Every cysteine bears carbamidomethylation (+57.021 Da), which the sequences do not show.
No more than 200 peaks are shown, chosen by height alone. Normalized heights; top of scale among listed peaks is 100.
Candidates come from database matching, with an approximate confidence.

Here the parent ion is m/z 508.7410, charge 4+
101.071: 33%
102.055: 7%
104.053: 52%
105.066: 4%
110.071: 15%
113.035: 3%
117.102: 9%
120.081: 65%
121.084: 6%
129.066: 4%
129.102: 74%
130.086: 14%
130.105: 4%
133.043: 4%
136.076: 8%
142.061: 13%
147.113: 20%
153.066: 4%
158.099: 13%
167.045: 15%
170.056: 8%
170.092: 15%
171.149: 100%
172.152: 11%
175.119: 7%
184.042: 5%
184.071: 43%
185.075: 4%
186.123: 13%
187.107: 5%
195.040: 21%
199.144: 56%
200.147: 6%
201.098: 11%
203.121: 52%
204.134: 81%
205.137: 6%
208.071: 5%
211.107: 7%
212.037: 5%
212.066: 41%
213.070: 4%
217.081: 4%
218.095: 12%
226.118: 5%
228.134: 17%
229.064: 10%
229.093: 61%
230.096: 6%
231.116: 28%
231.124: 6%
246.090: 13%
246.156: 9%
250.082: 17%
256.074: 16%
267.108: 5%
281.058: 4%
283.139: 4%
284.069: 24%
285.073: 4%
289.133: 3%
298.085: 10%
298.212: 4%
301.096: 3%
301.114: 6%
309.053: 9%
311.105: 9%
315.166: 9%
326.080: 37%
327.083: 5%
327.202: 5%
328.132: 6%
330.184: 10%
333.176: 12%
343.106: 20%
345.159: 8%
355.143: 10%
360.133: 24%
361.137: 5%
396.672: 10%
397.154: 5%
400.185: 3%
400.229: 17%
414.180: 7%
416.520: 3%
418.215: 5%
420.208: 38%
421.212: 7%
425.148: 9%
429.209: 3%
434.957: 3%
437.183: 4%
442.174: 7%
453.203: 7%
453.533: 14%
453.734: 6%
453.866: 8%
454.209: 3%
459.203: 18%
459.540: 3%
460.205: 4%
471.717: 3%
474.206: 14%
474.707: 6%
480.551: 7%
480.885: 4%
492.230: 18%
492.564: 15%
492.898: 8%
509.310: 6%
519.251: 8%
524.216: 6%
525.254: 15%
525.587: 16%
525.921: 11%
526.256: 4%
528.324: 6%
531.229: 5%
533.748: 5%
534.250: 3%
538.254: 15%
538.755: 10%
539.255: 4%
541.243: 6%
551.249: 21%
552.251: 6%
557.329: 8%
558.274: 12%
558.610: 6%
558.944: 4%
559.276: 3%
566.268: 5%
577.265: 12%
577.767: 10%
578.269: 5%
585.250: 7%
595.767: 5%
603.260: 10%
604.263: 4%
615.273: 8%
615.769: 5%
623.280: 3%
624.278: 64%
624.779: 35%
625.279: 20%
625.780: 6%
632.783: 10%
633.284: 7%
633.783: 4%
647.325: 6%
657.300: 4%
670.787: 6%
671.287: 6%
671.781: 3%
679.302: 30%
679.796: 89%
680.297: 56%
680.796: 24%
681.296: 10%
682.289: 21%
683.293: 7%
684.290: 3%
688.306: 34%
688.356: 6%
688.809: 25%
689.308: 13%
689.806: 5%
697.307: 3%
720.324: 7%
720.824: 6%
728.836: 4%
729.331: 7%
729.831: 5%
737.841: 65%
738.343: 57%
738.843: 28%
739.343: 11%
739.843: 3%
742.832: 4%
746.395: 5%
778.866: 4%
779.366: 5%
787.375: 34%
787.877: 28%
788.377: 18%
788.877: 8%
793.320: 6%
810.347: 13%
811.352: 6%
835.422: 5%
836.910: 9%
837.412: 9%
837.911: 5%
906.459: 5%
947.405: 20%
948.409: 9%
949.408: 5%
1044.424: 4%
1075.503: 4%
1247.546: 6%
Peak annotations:
m/z 147.113: y1 +K
m/z 204.134: y2 +G
m/z 333.176: y3 +E
m/z 420.208: y4 +S
m/z 551.249: y5 +M
m/z 682.289: y6 +M
m/z 810.347: y7 +Q
m/z 947.405: y8 +H
m/z 474.206: y8(2+)
m/z 1075.503: y9 +K
m/z 538.254: y9(2+)
m/z 595.767: y10(2+) +D
m/z 1247.546: y11 +G
m/z 624.278: y11(2+)
m/z 416.520: y11(3+)
m/z 688.306: y12(2+) +Q
m/z 737.841: y13(2+) +V
m/z 492.230: y13(3+)
m/z 787.375: y14(2+) +V
m/z 525.254: y14(3+)
m/z 836.910: y15(2+) +V
m/z 229.093: b2 +NN
m/z 360.133: b3 +M
m/z 459.203: b4 +V
m/z 558.274: b5 +V
m/z 129.102: y1-H2O
m/z 130.086: y1-NH3
m/z 186.123: y2-H2O
m/z 187.107: y2-NH3
m/z 315.166: y3-H2O
m/z 793.320: y7-NH3
m/z 396.672: y7-H2O(2+)
m/z 615.273: y11-H2O(2+)
m/z 679.302: y12-H2O(2+)
m/z 679.796: y12-NH3(2+)
m/z 728.836: y13-H2O(2+)
m/z 729.331: y13-NH3(2+)
m/z 778.866: y14-NH3(2+)
m/z 212.066: b2-NH3
m/z 343.106: b3-NH3
m/z 442.174: b4-NH3
m/z 541.243: b5-NH3
m/z 201.098: a2
m/z 171.149: int(VV-CO)
m/z 199.144: int(VV)
m/z 203.121: int(MV-CO)
m/z 217.081: int(SE)
m/z 218.095: int(NM-CO)
m/z 228.134: int(VQ)
m/z 231.116: int(MV)
m/z 246.090: int(NM)
m/z 298.212: int(VVV)
m/z 301.114: int(QGD)
m/z 327.202: int(VVQ)
m/z 330.184: int(MVV)
m/z 345.159: int(NMV)
m/z 400.185: int(VQGD)
m/z 429.209: int(QGDK)
m/z 101.071: immonium Q
m/z 102.055: immonium E
m/z 104.053: immonium M
m/z 110.071: immonium H
m/z 130.105: y1-H2O M+1
m/z 172.152: int(VV-CO) M+1
m/z 200.147: int(VV) M+1
m/z 205.137: y2 M+1
m/z 213.070: b2-NH3 M+1
m/z 230.096: b2 M+1
m/z 361.137: b3 M+1
m/z 421.212: y4 M+1
m/z 460.205: b4 M+1
m/z 474.707: y8(2+) M+1
m/z 492.564: y13(3+) M+1
m/z 492.898: y13(3+) M+2
m/z 525.587: y14(3+) M+1
m/z 525.921: y14(3+) M+2
m/z 526.256: y14(3+) M+3
m/z 538.755: y9(2+) M+1
m/z 539.255: y9(2+) M+2
m/z 552.251: y5 M+1
m/z 559.276: b5 M+1
m/z 615.769: y11-H2O(2+) M+1
m/z 624.779: y11(2+) M+1
m/z 625.279: y11(2+) M+2
m/z 625.780: y11(2+) M+3
m/z 680.297: y12-NH3(2+) M+1
m/z 680.796: y12-NH3(2+) M+2
m/z 681.296: y12-NH3(2+) M+3
m/z 683.293: y6 M+1
m/z 684.290: y6 M+2
m/z 688.809: y12(2+) M+1
m/z 689.308: y12(2+) M+2
m/z 689.806: y12(2+) M+3
m/z 729.831: y13-NH3(2+) M+1
m/z 738.343: y13(2+) M+1
m/z 738.843: y13(2+) M+2
m/z 739.343: y13(2+) M+3
m/z 779.366: y14-NH3(2+) M+1
m/z 787.877: y14(2+) M+1
m/z 788.377: y14(2+) M+2
m/z 788.877: y14(2+) M+3
m/z 811.352: y7 M+1
m/z 837.412: y15(2+) M+1
m/z 837.911: y15(2+) M+2
m/z 948.409: y8 M+1
m/z 949.408: y8 M+2
Sequences that fit:
#1 NNMVVVQGDKHQMMSEGK - 0.99
Mods: none
Elemental formula: C82H138N26O28S3
Precursor error: +0.6 ppm
Intensity explained: 72%
Source protein: Titin (TTN, Q8WZ42)
Protein positions: 13874-13891
Species: Homo sapiens
Measured neutral mass: 2030.935 Da
Order taken from the database: none

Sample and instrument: The sample was obtained from Homo sapiens. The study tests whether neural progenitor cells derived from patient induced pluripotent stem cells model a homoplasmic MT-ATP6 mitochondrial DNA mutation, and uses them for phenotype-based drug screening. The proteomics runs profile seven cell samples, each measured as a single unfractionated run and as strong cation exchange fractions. Recorded for this sample: method: strong cation exchange fractionation; extract: strong cation exchange peptide fraction; fraction: SCX fraction X. The sample was digested using trypsin. Fragmentation type: HCD.